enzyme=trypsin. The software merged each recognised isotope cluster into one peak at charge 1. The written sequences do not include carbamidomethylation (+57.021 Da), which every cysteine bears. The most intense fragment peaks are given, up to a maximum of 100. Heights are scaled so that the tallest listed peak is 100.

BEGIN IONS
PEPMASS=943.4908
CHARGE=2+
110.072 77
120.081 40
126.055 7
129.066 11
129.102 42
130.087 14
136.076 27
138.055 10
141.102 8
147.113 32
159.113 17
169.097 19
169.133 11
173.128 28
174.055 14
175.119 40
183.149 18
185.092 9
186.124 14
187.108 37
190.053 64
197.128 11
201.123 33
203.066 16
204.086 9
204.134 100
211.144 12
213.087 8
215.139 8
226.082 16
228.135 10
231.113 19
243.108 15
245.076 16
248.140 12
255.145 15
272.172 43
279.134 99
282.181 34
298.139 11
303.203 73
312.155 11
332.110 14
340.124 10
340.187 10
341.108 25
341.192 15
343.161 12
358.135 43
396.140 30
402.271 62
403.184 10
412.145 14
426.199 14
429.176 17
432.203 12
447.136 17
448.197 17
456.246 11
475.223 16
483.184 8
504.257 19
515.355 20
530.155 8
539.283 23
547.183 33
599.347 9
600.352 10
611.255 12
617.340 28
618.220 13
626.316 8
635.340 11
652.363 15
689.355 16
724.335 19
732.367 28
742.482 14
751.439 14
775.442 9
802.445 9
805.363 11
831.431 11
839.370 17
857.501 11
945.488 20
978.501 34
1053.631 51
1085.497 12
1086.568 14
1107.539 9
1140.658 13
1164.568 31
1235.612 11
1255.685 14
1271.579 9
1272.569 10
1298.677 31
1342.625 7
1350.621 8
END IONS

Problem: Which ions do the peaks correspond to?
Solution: 204.13 (y2) | 303.20 (y3) | 402.27 (y4) | 1053.63 (y10) | 129.10 (y1-H2O) | 187.11 (b2) | 282.18 (b3-H2O) | 147.11 (y1) | 539.28 (int PVDNL) | 515.36 (y5) | 169.10 (b2-H2O) | 447.14 (int SDED) | 159.11 (a2) | 652.36 (int PVDNLI) | 130.09 (y1-NH3) | 742.48 (y7) | 426.20 (int PVDN) | 332.11 (int SDE) | 186.12 (y2-H2O) | 1255.69 (y12) | 1140.66 (y11) | 343.16 (int DNL) | 456.25 (int DNLI) | 857.50 (y8) | 312.16 (int PVD) | 403.18 (int SLSD)

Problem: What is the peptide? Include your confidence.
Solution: VSLSDEDSPVDNLIVVGK [99%]

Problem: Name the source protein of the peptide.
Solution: Aprataxin and PNK-like factor isoform X1 (LOC118272917, A0A9R0D9T6, Spodoptera frugiperda), residues 366 to 383 (not unique: other genes encoding it, 1).

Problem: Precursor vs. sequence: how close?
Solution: The error is -0.5 ppm, given a calculated m/z of 943.4913.

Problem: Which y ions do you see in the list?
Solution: y1, y2, y3, y4, y5, y7, y8, y10, y11 and y12.

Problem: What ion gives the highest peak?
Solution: The peak at m/z 204.134 belongs to y2, i.e. the last 2 residues (GK), charge 1+.